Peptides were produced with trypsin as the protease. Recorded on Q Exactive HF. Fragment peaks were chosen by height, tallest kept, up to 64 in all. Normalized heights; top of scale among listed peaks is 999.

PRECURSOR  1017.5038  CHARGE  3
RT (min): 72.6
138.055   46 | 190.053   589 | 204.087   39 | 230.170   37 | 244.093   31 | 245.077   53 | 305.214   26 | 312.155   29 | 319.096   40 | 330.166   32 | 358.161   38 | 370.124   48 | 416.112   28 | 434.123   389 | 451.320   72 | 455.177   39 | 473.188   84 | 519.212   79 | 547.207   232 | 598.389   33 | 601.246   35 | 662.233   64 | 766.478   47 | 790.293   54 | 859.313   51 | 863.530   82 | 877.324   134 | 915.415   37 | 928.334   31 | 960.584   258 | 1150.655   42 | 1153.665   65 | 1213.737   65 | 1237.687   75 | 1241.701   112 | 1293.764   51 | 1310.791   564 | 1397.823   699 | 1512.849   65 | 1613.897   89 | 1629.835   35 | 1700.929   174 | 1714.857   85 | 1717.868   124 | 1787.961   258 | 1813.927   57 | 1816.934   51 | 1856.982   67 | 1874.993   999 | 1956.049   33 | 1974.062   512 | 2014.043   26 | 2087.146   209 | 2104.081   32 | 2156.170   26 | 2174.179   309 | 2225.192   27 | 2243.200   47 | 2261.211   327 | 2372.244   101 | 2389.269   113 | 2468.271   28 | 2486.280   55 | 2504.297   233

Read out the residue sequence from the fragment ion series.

A neutral mass of 3049.490 Da follows from the precursor at m/z 1017.5038 with charge 3+.

We read the y series from the C-terminus, starting from water plus a proton (19.018):
y1 451.320: +432.302 = K(+304.21)
y2 598.389: +147.069 = F
y4 766.478: +168.089 = a gap (could be A + P, in either order)
y5 863.530: +97.052 = P
y6 960.584: +97.054 = P
y8 1213.737: +253.153 = a gap (could be P + R, in either order)
y9 1310.791: +97.054 = P
y10 1397.823: +87.032 = S
y11 1512.849: +115.026 = D
y12 1613.897: +101.048 = T
y13 1700.929: +87.032 = S
y14 1787.961: +87.032 = S
y15 1874.993: +87.032 = S
y16 1974.062: +99.069 = V
y17 2087.146: +113.084 = L/I
y18 2174.179: +87.033 = S
y19 2261.211: +87.032 = S
y20 2389.269: +128.058 = Q
y21 2504.297: +115.028 = D
What is left from the last y ion to MH+: 546.20 = an open gap

b ions in order from the N-terminus, measured from a proton (1.007):
b1 190.053: +189.046 = M(+15.99) with the terminal +42.01
b2 319.096: +129.043 = E
b3 434.123: +115.027 = D
b4 547.207: +113.084 = L/I
b5 662.233: +115.026 = D
b6 790.293: +128.060 = Q
b7 877.324: +87.031 = S

So far the sequence reads [Acetyl]-M[Oxidation]EDLDQSSLVSSSTDSP<gap 253.153>PP<gap 168.089>FK[TMTpro], with masses in place of the unread parts. I and L are not distinguished.

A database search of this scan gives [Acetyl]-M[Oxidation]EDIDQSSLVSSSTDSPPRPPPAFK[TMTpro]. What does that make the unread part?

253.153: PR, 253.154 by calculation
168.089: PA, 168.090 by calculation
Calculated mass 3049.487 Da; observed 3049.490 Da.

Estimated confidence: confident
Annotation: 190.053 = b1 | 244.093 = int(DQ) | 245.077 = int(ED) | 305.214 = tag ion | 319.096 = b2 | 358.161 = int(EDI) | 370.124 = b3-CH4SO | 416.112 = b3-H2O | 434.123 = b3 | 451.320 = y1 | 473.188 = int(EDID) | 519.212 = a4 | 547.207 = b4 | 598.389 = y2 | 662.233 = b5 | 766.478 = y4 | 790.293 = b6 | 859.313 = b7-H2O | 863.530 = y5 | 877.324 = b7 | 960.584 = y6 | 1213.737 = y8 | 1293.764 = y9-NH3 | 1310.791 = y9 | 1397.823 = y10 | 1512.849 = y11 | 1613.897 = y12 | 1700.929 = y13 | 1787.961 = y14 | 1856.982 = y15-H2O | 1874.993 = y15 | 1956.049 = y16-H2O | 1974.062 = y16 | 2087.146 = y17 | 2156.170 = y18-H2O | 2174.179 = y18 | 2243.200 = y19-H2O | 2261.211 = y19 | 2372.244 = y20-NH3 | 2389.269 = y20 | 2486.280 = y21-H2O | 2504.297 = y21